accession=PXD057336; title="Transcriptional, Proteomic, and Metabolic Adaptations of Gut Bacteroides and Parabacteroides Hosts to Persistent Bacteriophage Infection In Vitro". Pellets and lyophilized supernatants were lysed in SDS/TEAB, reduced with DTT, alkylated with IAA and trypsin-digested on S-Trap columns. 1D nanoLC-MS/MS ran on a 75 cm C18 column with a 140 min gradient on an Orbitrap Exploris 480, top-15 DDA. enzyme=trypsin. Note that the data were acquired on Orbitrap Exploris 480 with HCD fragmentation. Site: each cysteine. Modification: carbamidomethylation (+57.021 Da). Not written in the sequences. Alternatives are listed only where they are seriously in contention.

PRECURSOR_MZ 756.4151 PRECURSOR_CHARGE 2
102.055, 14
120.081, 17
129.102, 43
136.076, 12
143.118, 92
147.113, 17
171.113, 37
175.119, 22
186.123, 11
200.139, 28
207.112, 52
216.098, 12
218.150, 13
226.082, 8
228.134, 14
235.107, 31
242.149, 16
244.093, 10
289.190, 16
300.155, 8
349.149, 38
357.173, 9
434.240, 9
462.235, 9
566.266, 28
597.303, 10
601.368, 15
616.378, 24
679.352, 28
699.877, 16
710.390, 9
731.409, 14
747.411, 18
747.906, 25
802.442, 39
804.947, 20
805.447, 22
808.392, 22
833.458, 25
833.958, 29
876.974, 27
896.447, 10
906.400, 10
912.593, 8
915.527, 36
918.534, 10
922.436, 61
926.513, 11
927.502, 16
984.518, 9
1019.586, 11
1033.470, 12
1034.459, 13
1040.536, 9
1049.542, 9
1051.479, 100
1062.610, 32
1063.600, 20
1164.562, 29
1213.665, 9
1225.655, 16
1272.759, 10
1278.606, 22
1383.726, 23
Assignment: KGTYFLADTLINR
Chance of being right: 99%
Close rivals: n/a
Modified residues: none | Elemental formula: C69H110N18O20 | Calculated monoisotopic mass: 1510.8144 Da | Precursor error: +0.8 ppm | Bond coverage: 8 of 12 | Measured neutral mass: 1510.816 Da | Order not fixed by the main ion series: Y4-F5, T9-N12
Fragment annotation:
- 120.081: imm(F)
- 136.076: imm(Y)
- 175.119: y1
- 186.123: b2
- 300.155: int. LAD
- 597.303: b5
- 616.378: y5
- 710.390: b6
- 731.409: y6
- 747.411: p-H2O^2+
- 747.906: p-NH3^2+
- 802.442: y7
- 896.447: b8
- 915.527: y8
- 1225.655: y10
- 1383.726: y12
Likely interfering peptide: SFNIENEINNYR (2+, m/z 756.86): b2 235.107, b3 349.149, b4 462.235, y4 566.266, y5 679.352, y6 808.392, y7 922.436, y8 1051.479, y9 1164.562, y10 1278.606